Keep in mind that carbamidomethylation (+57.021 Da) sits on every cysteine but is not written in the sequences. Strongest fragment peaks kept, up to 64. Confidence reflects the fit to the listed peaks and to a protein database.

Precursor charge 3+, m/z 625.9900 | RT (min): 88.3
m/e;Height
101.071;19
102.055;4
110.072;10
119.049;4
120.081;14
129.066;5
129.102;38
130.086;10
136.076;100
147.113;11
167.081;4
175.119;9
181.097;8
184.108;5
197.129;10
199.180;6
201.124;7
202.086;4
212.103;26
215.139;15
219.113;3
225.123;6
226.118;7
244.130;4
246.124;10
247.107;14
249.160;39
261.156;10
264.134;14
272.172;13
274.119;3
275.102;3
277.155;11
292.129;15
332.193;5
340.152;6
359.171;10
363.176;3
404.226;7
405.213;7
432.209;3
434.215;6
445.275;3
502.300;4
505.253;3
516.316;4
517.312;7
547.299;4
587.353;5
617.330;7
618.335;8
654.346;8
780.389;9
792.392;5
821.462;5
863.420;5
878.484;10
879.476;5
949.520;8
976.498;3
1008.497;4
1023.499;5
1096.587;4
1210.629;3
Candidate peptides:
1. LYQYPNFAGPHAALANK with an M+1 precursor, highly likely, 90%
Molecular formula: C88H127N23O23
Protein match: Eukaryotic translation initiation factor 2A (EIF2A, Q9BY44)
Protein's organism: Homo sapiens
Stretches of unproven order: L1-Y2, P10-H11
Ion assignments:
m/z 101.071: Q immonium
m/z 110.072: H immonium
m/z 120.081: F immonium
m/z 129.066: internal AG
m/z 129.102: y(1)-H2O
m/z 130.086: y(1)-NH3
m/z 136.076: Y immonium
m/z 147.113: y(1)
m/z 184.108: internal PN-CO
m/z 212.103: internal PN
m/z 219.113: internal FA
m/z 226.118: internal AGP
m/z 244.130: y(2)-NH3
m/z 249.160: a(2)
m/z 261.156: y(2)
m/z 264.134: internal YQ-CO
m/z 277.155: b(2)
m/z 292.129: internal YQ
m/z 332.193: y(3)
m/z 359.171: internal PNF
m/z 363.176: internal AGPH
m/z 405.213: b(3)
m/z 445.275: y(4)
m/z 516.316: y(5)
m/z 587.353: y(6)
m/z 654.346: y(13)²⁺
m/z 821.462: y(8)
m/z 878.484: y(9)
m/z 949.520: y(10)
m/z 1096.587: y(11)
m/z 1210.629: y(12)

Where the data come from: The sample originates from Homo sapiens. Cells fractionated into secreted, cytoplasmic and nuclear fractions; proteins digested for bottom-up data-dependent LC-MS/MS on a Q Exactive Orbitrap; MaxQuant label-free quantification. Digestion protease: trypsin. MS/MS fragmentation: HCD.